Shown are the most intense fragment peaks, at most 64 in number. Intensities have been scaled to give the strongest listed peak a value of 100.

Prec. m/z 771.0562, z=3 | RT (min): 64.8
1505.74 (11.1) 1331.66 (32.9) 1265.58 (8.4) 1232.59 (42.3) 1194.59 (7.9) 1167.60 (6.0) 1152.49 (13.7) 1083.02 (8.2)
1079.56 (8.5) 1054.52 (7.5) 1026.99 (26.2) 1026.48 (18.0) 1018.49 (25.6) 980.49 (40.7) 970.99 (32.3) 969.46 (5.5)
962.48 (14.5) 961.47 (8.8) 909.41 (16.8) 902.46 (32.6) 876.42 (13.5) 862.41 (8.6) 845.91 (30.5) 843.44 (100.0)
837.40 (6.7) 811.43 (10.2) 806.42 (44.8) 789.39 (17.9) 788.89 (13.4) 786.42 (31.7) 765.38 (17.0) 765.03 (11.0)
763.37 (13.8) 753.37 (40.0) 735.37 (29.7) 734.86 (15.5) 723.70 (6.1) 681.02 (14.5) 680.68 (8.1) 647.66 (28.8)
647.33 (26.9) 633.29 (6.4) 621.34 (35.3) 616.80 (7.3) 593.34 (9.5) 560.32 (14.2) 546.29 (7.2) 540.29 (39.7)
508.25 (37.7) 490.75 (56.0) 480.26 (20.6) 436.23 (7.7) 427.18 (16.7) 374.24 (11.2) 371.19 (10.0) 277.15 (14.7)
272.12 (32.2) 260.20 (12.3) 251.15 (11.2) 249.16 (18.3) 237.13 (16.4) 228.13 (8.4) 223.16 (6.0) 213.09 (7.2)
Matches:
1) AAEVHLNAPDVDVHGPEWNLK	0.99
Molecular formula: C103H155N29O32
Precursor error: +3.2 ppm
Precursor neutral mass: 2310.147 Da
Labelled peaks: 843.44 y7, 490.75 y8++, 806.42 b8, 1232.59 b12, 980.49 y8, 753.37 y13++, 540.29 y9++, 508.25 b5, 621.34 b6, 1331.66 b13, 902.46 y16++, 970.99 y17++, 272.12 b3, 786.42 y6, 845.91 y15++, 735.37 b7, 647.33 y11++, 1026.99 b19++ isotope, 1018.49 b10, 480.26 a5, 1026.48 b19++, 789.39 b8-NH3, 765.38 precursor-NH3+++, 427.18 int PDVD, 237.13 int VH, 734.86 b14++, 681.02 y18+++ isotope, 560.32 y4, 763.37 b15++, 876.42 b17++, 788.89 y14++, 260.20 y2, 374.24 y3, 251.15 int HL, 1505.74 y13, 371.19 b4, 593.34 a6, 1079.56 y9, 228.13 int LN, 1083.02 b20++, 680.68 y18+++, 1194.59 y10, 436.23 int HLNA, 616.80 b12++, 213.09 int PD, 837.40 y15-NH3++, 723.70 y19+++, 223.16 int HL-CO, 969.46 b18++

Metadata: Organism: Cricetulus griseus. Conditions of this sample: strain: CHO-K1GS (non-antibody producing); material: cell pellet; medium: CD FortiCHO with 4 mM L-glutamine; treatment: cycloheximide before harvest; dose: 100 µg/ml for 5 min; time: 96 h (exponential phase). enzyme=trypsin. The fragmentation method was HCD, and the measurements were made on Orbitrap Eclipse.